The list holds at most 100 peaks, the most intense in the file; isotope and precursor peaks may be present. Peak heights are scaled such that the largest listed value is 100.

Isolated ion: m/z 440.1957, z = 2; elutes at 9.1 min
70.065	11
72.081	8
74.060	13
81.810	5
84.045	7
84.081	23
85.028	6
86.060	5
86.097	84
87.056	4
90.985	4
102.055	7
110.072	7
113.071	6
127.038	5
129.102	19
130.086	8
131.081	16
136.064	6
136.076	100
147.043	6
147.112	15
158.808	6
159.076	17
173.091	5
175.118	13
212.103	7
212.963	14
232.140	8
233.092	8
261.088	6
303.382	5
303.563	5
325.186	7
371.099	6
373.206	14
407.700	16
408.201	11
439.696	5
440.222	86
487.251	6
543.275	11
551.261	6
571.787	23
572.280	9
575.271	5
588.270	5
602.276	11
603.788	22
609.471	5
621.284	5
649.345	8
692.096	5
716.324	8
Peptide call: YNDNPEK
Certainty: 99%
Formula: C37H54N10O15
Theoretical neutral mass: 878.3770 Da
Precursor error: -0.2 ppm
Explained intensity: 33%
Backbone bonds with an ion: 5 of 6
From protein: Integrin alpha-6 (ITGA6, E1BFQ6)
Residues: 1110-1116
Protein's organism: Bos taurus
Peak annotations: 70.065 = imm(P) | 84.045 = imm(E-H2O) | 84.081 = imm(K-NH3) | 87.056 = imm(N) | 102.055 = imm(E) | 129.102 = y1-H2O | 130.086 = y1-NH3 | 136.076 = imm(Y) | 147.112 = y1 | 261.088 = b2-NH3 | 373.206 = y3 | 487.251 = y4 | 602.276 = y5 | 716.324 = y6

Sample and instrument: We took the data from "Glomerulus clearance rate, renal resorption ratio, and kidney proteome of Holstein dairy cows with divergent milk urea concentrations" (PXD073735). Species of origin: Bos taurus. Digestion was done with trypsin. Tandem mass spectra were obtained on Q Exactive HF.